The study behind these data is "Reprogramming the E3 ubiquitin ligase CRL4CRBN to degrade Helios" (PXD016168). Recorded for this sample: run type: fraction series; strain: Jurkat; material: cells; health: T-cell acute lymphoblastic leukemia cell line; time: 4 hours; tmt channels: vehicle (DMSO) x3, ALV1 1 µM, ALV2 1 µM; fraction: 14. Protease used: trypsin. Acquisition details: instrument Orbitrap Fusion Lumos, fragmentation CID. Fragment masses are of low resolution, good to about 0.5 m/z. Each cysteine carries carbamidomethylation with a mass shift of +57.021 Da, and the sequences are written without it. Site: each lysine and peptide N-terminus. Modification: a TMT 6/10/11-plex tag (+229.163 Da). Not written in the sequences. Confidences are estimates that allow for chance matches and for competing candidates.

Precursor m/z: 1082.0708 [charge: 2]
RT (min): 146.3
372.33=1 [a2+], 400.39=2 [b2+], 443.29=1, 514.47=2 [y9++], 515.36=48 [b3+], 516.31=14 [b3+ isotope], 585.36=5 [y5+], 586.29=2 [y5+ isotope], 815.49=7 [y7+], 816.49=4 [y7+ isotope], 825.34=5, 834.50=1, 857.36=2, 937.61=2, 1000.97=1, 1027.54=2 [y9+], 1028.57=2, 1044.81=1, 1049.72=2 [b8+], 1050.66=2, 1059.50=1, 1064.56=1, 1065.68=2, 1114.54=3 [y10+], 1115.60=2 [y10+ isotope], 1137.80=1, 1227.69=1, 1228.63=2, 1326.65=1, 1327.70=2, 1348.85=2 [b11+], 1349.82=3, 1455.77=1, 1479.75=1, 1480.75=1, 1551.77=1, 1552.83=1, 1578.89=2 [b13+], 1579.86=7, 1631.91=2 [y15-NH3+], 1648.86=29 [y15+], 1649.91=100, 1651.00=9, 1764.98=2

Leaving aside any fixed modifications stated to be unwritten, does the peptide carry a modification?
Modifications to report: none.

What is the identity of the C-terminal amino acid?
R, arginine.

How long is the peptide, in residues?
Number of residues: 18.

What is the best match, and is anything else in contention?
GIDPPQVLSPDMVPPSER, probability 0.99

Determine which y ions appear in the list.
y5, y7, y9, y10 and y15.

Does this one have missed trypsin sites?
None present.

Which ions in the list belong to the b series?
b2, b3, b8, b11 and b13.